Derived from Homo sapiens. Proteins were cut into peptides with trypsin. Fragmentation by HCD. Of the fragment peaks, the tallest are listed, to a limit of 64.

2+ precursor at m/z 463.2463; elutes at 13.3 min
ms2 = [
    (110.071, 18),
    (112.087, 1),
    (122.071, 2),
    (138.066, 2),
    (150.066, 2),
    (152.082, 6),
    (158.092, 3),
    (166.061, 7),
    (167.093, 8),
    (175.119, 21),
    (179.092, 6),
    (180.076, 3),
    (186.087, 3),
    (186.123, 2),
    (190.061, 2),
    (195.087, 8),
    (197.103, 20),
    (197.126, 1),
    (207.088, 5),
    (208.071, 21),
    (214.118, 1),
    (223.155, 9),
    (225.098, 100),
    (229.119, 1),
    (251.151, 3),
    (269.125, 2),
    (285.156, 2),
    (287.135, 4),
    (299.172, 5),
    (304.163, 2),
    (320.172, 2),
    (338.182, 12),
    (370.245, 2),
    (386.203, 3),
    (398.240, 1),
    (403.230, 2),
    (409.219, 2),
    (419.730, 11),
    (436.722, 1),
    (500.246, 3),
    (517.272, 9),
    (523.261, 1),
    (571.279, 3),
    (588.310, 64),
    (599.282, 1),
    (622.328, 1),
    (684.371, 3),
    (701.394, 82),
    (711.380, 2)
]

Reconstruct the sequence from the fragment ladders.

Given a precursor m/z of 463.2463 and a charge of 2+, the neutral mass equals 924.478 Da.

y series from the C-terminal end, starting value H2O + H+ (19.018):
y1 175.119: +156.101 = R
y2 304.163: +129.044 = E
y3 403.230: +99.067 = V
y4 517.272: +114.042 = N
y5 588.310: +71.038 = A
y6 701.394: +113.084 = L/I
Remainder from the last y ion to MH+: 224.09 = a mass that would fit H + S

Take a proton (1.007) as the start and read the b series from the N-terminus:
b2 225.098: +224.091 = a mass that would fit H + S
b3 338.182: +113.084 = L/I
b4 409.219: +71.037 = A
b5 523.261: +114.042 = N
b6 622.328: +99.067 = V
Difference between MH+ less water and the last b ion: 285.15 = a mass that would fit E + R, or V + W

These singly charged ions give only part of the sequence: (224.091 Da)LANVER. Read L as L or I.

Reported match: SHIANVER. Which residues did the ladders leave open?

SH accounts for the 224.091 gap (calc. 224.091).
Calculated mass 924.478 Da; observed 924.478 Da.

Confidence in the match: firm, 99%
Peaks accounted for: Imm-H at 110.071, Imm-R-NH3 at 112.087, y(1)-NH3 at 158.092, y(1) at 175.119, int. AN at 186.087, int. NV-CO at 186.123, a(2) at 197.103, b(2)-H2O at 207.088, int. NV at 214.118, int. HI-CO at 223.155, b(2) at 225.098, int. VE at 229.119, int. HI at 251.151, int. ANV at 285.156, y(2)-NH3 at 287.135, int. IAN at 299.172, y(2) at 304.163, b(3)-H2O at 320.172, b(3) at 338.182, y(3)-NH3 at 386.203, int. IANV at 398.240, y(3) at 403.230, b(4) at 409.219, y(7)++ at 419.730, y(4)-NH3 at 500.246, y(4) at 517.272, b(5) at 523.261, y(5)-NH3 at 571.279, y(5) at 588.310, b(6) at 622.328, y(6)-NH3 at 684.371, y(6) at 701.394